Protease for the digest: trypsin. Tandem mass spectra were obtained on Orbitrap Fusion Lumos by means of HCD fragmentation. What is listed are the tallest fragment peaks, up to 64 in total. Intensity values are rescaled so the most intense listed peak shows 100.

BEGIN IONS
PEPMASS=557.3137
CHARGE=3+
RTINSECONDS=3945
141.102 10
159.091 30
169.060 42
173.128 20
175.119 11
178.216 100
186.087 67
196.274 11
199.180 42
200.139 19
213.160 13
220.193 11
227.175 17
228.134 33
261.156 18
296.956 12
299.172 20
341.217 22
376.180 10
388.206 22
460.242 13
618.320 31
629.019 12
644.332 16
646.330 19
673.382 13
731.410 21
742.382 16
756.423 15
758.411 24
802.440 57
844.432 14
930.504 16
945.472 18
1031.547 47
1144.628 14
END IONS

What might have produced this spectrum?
{"GQILNLTQALK[GG]DNK": "99%"}

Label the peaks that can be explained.
169.060: b2-NH3
186.087: b2
261.156: y2
299.172: b3
341.217: int ILN
376.180: y3
618.320: y4
731.410: y5
802.440: y6
930.504: y7
1031.547: y8
1144.628: y9

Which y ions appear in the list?
y2, y3, y4, y5, y6, y7, y8 and y9.

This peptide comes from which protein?
Phosphatidylinositol 4-kinase type 2-alpha (PI4K2A, Q9BTU6), residues 425 to 438.